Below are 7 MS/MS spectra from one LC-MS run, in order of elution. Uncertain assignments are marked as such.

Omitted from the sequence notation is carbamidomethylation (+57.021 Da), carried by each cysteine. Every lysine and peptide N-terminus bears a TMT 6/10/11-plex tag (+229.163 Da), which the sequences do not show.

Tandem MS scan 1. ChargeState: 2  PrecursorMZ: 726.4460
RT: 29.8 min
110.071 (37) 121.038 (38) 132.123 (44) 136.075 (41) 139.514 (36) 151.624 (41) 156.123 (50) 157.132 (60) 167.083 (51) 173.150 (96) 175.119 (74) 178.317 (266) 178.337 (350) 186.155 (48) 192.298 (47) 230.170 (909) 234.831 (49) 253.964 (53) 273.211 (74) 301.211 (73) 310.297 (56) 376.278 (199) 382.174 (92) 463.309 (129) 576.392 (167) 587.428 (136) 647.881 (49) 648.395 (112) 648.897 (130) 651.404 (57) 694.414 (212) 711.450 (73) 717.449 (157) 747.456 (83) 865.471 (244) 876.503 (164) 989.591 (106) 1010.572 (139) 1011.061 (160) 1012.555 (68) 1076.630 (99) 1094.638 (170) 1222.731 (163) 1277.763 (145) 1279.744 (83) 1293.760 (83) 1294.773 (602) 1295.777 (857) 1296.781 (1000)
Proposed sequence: not identified

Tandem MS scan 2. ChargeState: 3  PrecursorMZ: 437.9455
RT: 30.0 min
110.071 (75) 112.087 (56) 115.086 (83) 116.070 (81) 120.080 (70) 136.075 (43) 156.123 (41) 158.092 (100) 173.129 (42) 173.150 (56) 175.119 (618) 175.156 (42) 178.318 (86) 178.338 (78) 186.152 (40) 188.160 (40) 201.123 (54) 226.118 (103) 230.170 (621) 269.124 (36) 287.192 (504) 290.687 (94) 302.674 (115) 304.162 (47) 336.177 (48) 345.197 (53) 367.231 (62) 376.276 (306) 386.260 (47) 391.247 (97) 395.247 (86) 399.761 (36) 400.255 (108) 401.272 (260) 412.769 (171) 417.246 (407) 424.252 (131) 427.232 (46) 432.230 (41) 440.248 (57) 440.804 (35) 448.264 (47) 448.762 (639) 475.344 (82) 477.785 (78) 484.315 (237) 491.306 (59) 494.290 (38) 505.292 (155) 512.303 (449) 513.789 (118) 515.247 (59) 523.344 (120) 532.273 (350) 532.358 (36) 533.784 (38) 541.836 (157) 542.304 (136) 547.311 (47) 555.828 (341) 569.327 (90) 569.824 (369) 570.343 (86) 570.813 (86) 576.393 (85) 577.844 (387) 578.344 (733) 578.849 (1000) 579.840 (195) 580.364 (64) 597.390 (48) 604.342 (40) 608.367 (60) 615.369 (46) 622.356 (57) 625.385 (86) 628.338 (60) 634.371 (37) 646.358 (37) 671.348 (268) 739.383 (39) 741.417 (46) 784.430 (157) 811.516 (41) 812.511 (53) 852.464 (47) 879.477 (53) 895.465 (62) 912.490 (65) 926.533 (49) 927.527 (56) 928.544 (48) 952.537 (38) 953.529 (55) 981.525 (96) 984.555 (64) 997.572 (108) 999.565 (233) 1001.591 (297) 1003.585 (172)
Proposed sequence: not identified

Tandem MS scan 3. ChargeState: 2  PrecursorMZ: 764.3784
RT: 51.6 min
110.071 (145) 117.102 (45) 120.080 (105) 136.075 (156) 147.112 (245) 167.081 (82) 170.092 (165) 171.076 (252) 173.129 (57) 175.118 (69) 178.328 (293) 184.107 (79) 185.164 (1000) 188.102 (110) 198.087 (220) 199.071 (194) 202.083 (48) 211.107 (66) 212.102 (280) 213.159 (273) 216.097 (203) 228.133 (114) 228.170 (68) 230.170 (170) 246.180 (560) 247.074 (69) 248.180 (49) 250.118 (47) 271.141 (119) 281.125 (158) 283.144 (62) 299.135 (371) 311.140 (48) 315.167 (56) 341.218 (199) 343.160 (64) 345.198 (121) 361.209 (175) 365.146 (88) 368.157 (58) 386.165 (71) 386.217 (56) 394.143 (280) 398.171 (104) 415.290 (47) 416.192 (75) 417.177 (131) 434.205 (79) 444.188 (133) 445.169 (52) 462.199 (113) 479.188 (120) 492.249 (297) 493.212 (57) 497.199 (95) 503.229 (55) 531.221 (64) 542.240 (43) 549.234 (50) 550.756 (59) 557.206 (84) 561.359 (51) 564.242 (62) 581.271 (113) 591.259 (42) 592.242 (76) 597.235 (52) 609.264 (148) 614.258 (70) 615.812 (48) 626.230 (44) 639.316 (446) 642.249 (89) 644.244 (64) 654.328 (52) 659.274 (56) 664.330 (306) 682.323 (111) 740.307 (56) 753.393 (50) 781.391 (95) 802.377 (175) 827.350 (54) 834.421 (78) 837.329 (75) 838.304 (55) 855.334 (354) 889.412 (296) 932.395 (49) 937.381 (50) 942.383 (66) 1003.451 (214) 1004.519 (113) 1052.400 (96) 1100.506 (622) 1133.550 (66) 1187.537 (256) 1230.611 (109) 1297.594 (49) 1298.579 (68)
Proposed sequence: no peptide assigned

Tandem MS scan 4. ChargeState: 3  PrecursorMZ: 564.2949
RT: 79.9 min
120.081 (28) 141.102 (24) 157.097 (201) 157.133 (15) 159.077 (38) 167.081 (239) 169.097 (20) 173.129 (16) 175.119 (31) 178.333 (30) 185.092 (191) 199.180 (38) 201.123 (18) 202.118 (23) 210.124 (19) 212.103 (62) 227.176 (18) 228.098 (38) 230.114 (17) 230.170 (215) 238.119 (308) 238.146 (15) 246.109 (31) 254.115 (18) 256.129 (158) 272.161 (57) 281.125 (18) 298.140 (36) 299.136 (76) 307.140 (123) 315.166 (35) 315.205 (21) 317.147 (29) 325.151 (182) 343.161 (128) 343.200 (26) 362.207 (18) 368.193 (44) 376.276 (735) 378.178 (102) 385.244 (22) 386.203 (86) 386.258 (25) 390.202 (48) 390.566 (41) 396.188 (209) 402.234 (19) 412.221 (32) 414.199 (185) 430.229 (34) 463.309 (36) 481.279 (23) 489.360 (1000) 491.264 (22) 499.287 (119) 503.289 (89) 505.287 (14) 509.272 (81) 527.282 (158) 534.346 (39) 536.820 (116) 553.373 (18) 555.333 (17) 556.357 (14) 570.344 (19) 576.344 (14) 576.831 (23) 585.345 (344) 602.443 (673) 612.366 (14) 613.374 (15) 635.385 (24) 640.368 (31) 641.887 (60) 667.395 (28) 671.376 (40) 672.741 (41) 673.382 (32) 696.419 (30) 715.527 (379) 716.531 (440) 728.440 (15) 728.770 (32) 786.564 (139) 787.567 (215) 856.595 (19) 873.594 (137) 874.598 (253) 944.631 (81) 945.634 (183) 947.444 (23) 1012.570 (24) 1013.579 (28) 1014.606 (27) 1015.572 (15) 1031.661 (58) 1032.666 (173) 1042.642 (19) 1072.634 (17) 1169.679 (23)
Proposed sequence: unknown

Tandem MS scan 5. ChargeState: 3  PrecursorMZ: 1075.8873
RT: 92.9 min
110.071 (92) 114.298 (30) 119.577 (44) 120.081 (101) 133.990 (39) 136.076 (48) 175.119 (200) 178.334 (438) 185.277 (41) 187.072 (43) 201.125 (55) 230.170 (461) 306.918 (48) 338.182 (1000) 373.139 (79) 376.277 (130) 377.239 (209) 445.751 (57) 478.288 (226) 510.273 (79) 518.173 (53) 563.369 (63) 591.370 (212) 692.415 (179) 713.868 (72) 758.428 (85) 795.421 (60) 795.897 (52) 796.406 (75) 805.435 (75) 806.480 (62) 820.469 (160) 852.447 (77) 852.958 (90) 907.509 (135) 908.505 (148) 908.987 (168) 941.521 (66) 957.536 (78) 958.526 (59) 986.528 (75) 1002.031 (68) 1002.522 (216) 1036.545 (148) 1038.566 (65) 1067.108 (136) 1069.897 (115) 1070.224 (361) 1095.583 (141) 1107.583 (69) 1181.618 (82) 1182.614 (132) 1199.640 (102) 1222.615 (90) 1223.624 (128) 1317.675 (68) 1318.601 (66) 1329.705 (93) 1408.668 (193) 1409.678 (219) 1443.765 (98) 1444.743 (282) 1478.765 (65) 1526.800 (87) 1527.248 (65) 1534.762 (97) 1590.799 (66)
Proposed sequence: unidentified
Several fragments fit a peptide of similar m/z: FTLTQSEADADILFNFSHFKDYR [z=3] - y1 175.119, y2 338.182, b2 478.288, b3 591.370, b4 692.415, b6 907.509, y5 957.536, b7 1036.545, b8 1107.583, b9 1222.615

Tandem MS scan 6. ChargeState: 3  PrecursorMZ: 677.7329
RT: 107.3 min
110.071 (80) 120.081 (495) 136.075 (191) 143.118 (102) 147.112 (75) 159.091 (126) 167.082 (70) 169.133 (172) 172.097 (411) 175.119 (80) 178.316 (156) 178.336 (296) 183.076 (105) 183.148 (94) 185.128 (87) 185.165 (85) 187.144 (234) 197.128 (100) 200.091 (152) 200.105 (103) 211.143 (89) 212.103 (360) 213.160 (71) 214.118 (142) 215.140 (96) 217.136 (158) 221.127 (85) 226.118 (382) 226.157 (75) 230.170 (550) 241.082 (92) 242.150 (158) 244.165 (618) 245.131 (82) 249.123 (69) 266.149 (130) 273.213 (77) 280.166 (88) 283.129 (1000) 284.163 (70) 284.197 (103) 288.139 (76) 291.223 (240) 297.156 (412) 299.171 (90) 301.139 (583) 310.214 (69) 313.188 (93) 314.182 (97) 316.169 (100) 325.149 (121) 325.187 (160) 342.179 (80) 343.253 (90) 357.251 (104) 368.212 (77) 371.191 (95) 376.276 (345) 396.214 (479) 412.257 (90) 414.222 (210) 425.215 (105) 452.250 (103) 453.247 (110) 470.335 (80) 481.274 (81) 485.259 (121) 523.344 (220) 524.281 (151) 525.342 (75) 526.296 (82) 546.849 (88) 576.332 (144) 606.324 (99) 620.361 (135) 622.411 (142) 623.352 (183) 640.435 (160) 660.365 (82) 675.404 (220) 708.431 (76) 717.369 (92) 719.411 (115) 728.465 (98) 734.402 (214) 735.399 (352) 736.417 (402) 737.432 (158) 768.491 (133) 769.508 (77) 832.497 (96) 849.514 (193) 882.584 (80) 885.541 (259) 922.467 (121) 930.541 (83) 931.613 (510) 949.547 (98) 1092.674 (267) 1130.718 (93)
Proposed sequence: no confident match

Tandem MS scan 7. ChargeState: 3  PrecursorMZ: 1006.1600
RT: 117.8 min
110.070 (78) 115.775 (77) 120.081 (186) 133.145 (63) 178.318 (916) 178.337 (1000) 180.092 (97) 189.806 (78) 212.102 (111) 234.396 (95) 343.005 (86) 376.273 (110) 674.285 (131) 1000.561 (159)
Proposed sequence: none found

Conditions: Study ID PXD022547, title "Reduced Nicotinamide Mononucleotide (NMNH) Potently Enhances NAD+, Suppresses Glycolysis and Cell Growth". The sample was sourced from Homo sapiens. Sample conditions: material: cultured cells. Proteolytic enzyme: trypsin. These are HCD spectra acquired on Orbitrap Fusion Lumos.